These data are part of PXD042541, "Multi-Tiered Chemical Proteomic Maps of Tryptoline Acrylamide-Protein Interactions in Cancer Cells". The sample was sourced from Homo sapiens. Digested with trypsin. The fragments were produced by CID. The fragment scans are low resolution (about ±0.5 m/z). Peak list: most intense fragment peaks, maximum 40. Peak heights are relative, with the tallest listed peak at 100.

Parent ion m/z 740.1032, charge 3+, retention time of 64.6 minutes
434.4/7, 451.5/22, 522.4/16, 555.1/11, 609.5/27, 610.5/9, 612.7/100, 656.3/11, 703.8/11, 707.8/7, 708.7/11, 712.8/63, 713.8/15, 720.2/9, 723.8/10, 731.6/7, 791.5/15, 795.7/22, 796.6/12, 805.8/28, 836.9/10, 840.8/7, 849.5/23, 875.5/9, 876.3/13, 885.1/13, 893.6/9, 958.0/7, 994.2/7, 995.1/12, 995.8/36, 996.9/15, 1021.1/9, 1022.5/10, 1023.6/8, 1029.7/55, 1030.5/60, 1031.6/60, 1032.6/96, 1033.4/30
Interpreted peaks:
ion	m/z
b1	434.4
y1	451.5
y2	522.4
b4++	555.1
y3	609.5
y3 13C	610.5
b5++	612.7
b6++	656.3
b7++	712.8
y4	795.7
y4 13C	796.6
b8++	805.8
y9++	836.9
b9++	849.5
y6	995.8
y6 13C	996.9
Putative peptide: (tmtpro)-ELK(tmtpro)EDSLWSAK(tmtpro)
Estimated probability: 99%
Also possible: n/a
Mods: a TMTpro tag on the N-terminus, a TMTpro tag on K3 and a TMTpro tag on K11
Elemental formula: C82[13C]21H167N17[15N]6O29
Error: +2.3 ppm
Explained intensity: 46%
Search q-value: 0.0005
Taxon: Homo sapiens
Measured neutral mass: 2217.288 Da